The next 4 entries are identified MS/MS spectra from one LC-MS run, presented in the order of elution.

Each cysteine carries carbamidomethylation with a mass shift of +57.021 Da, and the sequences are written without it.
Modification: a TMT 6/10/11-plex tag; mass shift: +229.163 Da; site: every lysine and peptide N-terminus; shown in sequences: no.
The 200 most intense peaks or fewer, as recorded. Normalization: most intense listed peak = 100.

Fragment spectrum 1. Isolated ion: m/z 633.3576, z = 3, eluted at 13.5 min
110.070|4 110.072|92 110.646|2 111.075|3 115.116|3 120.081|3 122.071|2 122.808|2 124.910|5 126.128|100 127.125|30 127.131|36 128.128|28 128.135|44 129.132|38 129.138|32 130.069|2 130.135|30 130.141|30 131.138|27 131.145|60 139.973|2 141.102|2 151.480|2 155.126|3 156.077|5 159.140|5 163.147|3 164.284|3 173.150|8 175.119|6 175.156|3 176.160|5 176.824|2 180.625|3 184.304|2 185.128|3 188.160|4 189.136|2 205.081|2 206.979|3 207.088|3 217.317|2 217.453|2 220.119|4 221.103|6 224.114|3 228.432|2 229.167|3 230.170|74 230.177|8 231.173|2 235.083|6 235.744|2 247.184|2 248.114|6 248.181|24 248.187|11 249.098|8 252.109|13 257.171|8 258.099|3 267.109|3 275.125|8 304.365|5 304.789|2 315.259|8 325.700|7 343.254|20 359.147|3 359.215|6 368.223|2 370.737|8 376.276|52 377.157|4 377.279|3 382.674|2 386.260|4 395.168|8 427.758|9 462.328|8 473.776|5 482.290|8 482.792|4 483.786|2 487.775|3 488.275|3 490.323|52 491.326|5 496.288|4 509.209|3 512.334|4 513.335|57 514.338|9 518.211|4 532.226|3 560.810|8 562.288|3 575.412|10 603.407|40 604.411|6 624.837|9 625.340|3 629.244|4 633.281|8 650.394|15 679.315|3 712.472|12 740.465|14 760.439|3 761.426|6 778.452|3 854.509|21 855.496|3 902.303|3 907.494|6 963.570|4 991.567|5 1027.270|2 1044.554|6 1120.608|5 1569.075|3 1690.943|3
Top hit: LFIHNHEQHHK
Posterior probability: 0.99
Alternative assignments: none
Mods: only the fixed ones | Monoisotopic mass: 1897.0477 Da
Explained peaks: 110.072 (immonium H), 111.075 (immonium H iso1), 120.081 (immonium F), 126.128 (reporter), 127.125 (reporter), 127.131 (reporter), 128.128 (reporter), 128.135 (reporter), 129.132 (reporter), 129.138 (reporter), 130.135 (reporter), 130.141 (reporter), 131.138 (reporter), 131.145 (reporter), 224.114 (int(HN-CO)), 230.170 (cleaved tag), 231.173 (cleaved tag iso1), 249.098 (int(HE-H2O)), 252.109 (int(HN)), 257.171 (y2^2), 267.109 (int(HE)), 275.125 (int(HH)), 315.259 (a1), 325.700 (y3^2), 343.254 (b1), 370.737 (b4^2), 376.276 (y1), 377.157 (int(HEQ-H2O)), 377.279 (y1 iso1), 395.168 (int(HEQ)), 427.758 (b5^2), 462.328 (a2), 487.775 (b6-NH3^2), 488.275 (b6-NH3^2 iso1), 490.323 (b2), 491.326 (b2 iso1), 496.288 (b6^2), 509.209 (int(NHEQ)), 513.335 (y2), 514.338 (y2 iso1), 518.211 (int(HNHE)), 532.226 (int(HEQH)), 560.810 (b7^2), 575.412 (a3), 603.407 (b3), 604.411 (b3 iso1), 624.837 (b8^2), 625.340 (b8^2 iso1), 650.394 (y3), 712.472 (a4), 740.465 (b4), 760.439 (y4-H2O), 761.426 (y4-NH3), 778.452 (y4), 854.509 (b5), 907.494 (y5), 963.570 (a6), 991.567 (b6), 1044.554 (y6), 1120.608 (b7)

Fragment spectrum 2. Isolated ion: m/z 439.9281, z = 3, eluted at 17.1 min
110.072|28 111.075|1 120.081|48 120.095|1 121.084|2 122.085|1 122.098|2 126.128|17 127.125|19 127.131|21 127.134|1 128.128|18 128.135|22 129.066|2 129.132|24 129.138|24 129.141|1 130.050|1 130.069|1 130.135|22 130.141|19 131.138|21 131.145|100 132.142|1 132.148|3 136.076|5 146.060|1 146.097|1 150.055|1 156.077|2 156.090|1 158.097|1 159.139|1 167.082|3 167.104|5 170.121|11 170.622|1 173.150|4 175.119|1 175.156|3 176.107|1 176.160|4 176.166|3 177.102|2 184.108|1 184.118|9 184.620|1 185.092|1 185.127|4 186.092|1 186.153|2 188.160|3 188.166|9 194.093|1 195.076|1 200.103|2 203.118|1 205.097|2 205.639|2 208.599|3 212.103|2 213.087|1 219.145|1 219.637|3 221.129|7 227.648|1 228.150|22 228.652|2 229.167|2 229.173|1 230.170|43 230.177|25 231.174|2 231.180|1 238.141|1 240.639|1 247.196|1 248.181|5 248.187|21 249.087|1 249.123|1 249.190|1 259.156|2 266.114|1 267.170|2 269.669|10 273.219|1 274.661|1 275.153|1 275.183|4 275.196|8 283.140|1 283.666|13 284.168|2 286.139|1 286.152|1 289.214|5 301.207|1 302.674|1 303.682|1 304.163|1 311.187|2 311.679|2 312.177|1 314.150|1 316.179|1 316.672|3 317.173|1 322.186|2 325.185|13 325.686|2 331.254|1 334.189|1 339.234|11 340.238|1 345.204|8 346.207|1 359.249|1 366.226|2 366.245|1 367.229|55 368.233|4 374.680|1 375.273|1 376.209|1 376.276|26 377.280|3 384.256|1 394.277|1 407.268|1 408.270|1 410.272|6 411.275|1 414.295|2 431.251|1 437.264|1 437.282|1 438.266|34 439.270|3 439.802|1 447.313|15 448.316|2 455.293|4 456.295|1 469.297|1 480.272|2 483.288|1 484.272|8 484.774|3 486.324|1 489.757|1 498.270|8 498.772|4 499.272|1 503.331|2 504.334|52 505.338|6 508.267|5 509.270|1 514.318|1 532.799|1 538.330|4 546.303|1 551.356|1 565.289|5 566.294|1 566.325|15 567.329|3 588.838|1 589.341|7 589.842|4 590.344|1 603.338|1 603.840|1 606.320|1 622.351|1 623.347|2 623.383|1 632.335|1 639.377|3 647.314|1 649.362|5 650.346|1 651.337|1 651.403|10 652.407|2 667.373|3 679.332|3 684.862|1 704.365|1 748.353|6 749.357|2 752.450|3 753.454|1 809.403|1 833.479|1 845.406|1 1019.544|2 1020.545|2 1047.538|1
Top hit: HAQTFGAK
Posterior probability: 0.99
Alternative assignments: none
Mods: only the fixed ones | Monoisotopic mass: 1316.7607 Da
Explained peaks: 110.072 (immonium H), 111.075 (immonium H iso1), 120.081 (immonium F), 121.084 (immonium F iso1), 126.128 (reporter), 127.125 (reporter), 127.131 (reporter), 127.134 (reporter), 128.128 (reporter), 128.135 (reporter), 129.066 (int(GA)), 129.132 (reporter), 129.138 (reporter), 129.141 (reporter), 130.135 (reporter), 130.141 (reporter), 131.138 (reporter), 131.145 (reporter), 132.142 (reporter iso1), 132.148 (reporter iso1), 177.102 (int(FG-CO)), 184.118 (b1^2), 184.620 (b1^2 iso1), 200.103 (int(AQ)), 205.097 (int(FG)), 219.637 (b2^2), 221.129 (int(TF-CO)), 230.170 (cleaved tag), 231.174 (cleaved tag iso1), 249.123 (int(TF)), 274.661 (b3-H2O^2), 275.153 (b3-NH3^2), 283.666 (b3^2), 284.168 (b3^2 iso1), 325.185 (b4-H2O^2), 325.686 (b4-H2O^2 iso1), 334.189 (b4^2), 339.234 (a1), 340.238 (a1 iso1), 359.249 (y1-NH3), 367.229 (b1), 368.233 (b1 iso1), 376.276 (y1), 377.280 (y1 iso1), 410.272 (a2), 411.275 (a2 iso1), 438.266 (b2), 439.270 (b2 iso1), 447.313 (y2), 448.316 (y2 iso1), 486.324 (y3-H2O), 504.334 (y3), 505.338 (y3 iso1), 538.330 (a3), 566.325 (b3), 567.329 (b3 iso1), 639.377 (a4), 649.362 (b4-H2O), 650.346 (b4-NH3), 651.403 (y4), 652.407 (y4 iso1), 667.373 (b4), 752.450 (y5), 753.454 (y5 iso1)

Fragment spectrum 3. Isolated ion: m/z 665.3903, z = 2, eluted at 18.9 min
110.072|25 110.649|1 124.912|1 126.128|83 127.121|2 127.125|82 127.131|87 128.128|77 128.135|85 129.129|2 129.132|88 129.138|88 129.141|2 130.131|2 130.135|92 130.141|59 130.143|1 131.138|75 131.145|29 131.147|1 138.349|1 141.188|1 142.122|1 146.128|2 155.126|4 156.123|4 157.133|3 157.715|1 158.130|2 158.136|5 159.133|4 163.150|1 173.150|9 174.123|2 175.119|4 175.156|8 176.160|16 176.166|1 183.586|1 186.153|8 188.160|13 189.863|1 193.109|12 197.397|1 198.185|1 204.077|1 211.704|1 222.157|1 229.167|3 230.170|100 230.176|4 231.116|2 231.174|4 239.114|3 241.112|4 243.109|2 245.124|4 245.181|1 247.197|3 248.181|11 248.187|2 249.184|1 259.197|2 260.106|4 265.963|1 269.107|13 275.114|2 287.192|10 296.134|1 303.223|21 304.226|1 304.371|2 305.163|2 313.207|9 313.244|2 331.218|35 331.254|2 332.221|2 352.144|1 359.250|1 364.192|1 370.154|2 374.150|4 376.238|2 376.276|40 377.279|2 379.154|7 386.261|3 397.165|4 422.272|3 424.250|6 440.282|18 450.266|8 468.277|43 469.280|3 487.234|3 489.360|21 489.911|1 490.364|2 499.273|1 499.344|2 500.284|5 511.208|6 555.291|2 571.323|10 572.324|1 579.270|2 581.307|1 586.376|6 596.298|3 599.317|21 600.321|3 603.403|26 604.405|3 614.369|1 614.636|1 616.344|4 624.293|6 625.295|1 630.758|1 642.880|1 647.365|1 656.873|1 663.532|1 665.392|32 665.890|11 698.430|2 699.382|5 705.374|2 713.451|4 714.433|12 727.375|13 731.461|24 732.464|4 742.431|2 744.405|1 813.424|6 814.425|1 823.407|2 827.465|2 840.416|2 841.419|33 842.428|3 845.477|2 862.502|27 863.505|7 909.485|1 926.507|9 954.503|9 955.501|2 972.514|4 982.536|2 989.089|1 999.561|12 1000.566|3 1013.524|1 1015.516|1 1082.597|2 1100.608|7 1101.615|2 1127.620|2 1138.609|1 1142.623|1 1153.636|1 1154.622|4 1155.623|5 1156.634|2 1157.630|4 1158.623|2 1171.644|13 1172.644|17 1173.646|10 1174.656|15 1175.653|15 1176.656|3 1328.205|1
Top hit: THMQNIK
Posterior probability: 0.99
Alternative assignments: none
Mods: only the fixed ones | Monoisotopic mass: 1328.7640 Da
Explained peaks: 110.072 (immonium H), 126.128 (reporter), 127.121 (reporter), 127.125 (reporter), 127.131 (reporter), 128.128 (reporter), 128.135 (reporter), 129.129 (reporter), 129.132 (reporter), 129.138 (reporter), 129.141 (reporter), 130.131 (reporter), 130.135 (reporter), 130.141 (reporter), 130.143 (reporter), 131.138 (reporter), 131.145 (reporter), 131.147 (reporter), 230.170 (cleaved tag), 231.174 (cleaved tag iso1), 241.112 (int(HM-CO)), 243.109 (int(QN)), 260.106 (int(MQ)), 269.107 (int(HM)), 303.223 (a1), 304.226 (a1 iso1), 331.218 (b1), 332.221 (b1 iso1), 359.250 (y1-NH3), 364.192 (b4^2), 374.150 (int(MQN)), 376.276 (y1), 377.279 (y1 iso1), 397.165 (int(HMQ)), 440.282 (a2), 450.266 (b2-H2O), 468.277 (b2), 469.280 (b2 iso1), 487.234 (int(MQNI)), 489.360 (y2), 490.364 (y2 iso1), 500.284 (y6^2), 511.208 (int(HMQN)), 571.323 (a3), 572.324 (a3 iso1), 581.307 (b3-H2O), 586.376 (y3-NH3), 599.317 (b3), 600.321 (b3 iso1), 603.403 (y3), 604.405 (y3 iso1), 656.873 (precursor-NH3^2), 665.392 (precursor^2), 665.890 (precursor^2 iso1), 699.382 (a4), 713.451 (y4-H2O), 714.433 (y4-NH3), 727.375 (b4), 731.461 (y4), 732.464 (y4 iso1), 813.424 (a5), 814.425 (a5 iso1), 823.407 (b5-H2O), 841.419 (b5), 842.428 (b5 iso1), 845.477 (y5-NH3), 862.502 (y5), 863.505 (y5 iso1), 926.507 (a6), 954.503 (b6), 955.501 (b6 iso1), 982.536 (y6-NH3), 999.561 (y6), 1000.566 (y6 iso1)

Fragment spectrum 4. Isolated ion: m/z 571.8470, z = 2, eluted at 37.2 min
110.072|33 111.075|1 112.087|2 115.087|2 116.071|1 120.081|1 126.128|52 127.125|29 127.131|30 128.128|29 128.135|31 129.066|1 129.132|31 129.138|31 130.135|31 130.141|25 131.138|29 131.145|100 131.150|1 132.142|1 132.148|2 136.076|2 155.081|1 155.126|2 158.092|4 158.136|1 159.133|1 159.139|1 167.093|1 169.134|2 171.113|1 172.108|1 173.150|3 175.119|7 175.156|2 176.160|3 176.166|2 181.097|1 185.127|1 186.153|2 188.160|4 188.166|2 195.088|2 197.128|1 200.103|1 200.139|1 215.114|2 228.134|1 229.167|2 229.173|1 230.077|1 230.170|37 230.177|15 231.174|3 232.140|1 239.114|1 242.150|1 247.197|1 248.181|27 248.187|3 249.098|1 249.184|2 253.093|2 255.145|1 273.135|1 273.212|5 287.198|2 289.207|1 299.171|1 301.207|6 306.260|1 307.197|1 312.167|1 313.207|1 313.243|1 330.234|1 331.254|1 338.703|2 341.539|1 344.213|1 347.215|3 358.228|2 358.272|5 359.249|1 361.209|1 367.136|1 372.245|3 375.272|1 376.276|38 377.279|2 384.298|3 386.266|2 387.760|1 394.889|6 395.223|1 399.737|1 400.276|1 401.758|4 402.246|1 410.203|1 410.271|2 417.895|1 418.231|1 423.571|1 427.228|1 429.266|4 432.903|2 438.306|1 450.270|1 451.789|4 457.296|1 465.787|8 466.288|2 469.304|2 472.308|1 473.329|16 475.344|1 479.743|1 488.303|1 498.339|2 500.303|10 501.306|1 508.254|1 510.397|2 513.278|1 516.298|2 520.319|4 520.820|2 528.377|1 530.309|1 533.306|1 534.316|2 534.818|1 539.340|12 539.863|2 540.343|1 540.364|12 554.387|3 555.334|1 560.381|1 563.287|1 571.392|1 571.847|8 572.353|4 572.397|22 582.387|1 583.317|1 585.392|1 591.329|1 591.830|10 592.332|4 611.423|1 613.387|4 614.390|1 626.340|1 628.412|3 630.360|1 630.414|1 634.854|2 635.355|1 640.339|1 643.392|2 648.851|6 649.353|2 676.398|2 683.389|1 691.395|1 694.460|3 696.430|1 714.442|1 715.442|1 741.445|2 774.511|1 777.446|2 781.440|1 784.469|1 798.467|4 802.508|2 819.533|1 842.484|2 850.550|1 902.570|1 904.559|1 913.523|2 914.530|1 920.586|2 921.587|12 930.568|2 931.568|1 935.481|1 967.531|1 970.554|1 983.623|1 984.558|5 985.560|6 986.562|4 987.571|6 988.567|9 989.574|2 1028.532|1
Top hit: AAQLQGLGR
Posterior probability: 0.90
Alternative assignments: none
Mods: only the fixed ones | Monoisotopic mass: 1141.6770 Da
Explained peaks: 112.087 (immonium R-NH3), 126.128 (reporter), 127.125 (reporter), 127.131 (reporter), 128.128 (reporter), 128.135 (reporter), 129.132 (reporter), 129.138 (reporter), 130.135 (reporter), 130.141 (reporter), 131.138 (reporter), 131.145 (reporter), 131.150 (reporter), 132.142 (reporter iso1), 132.148 (reporter iso1), 158.092 (y1-NH3), 175.119 (y1), 215.114 (y2-NH3), 230.170 (cleaved tag), 231.174 (cleaved tag iso1), 232.140 (y2), 273.212 (a1), 301.207 (b1), 372.245 (b2), 402.246 (y4), 472.308 (a3), 500.303 (b3), 501.306 (b3 iso1), 513.278 (y5-NH3), 530.309 (y5), 571.847 (precursor^2), 572.353 (precursor^2 iso1), 585.392 (a4), 613.387 (b4), 614.390 (b4 iso1), 643.392 (y6), 741.445 (b5), 781.440 (b6-NH3), 798.467 (b6), 842.484 (y8)

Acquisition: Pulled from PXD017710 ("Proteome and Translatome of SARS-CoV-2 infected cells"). Organism: Homo sapiens. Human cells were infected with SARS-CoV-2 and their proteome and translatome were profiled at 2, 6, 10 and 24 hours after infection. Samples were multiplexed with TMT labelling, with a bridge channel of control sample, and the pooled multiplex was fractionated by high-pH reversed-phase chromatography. Experimental condition: run type: fraction series; material: cells; fraction: 6. Proteolytic enzyme: trypsin. Fragmentation by HCD; spectra measured on Q Exactive HF.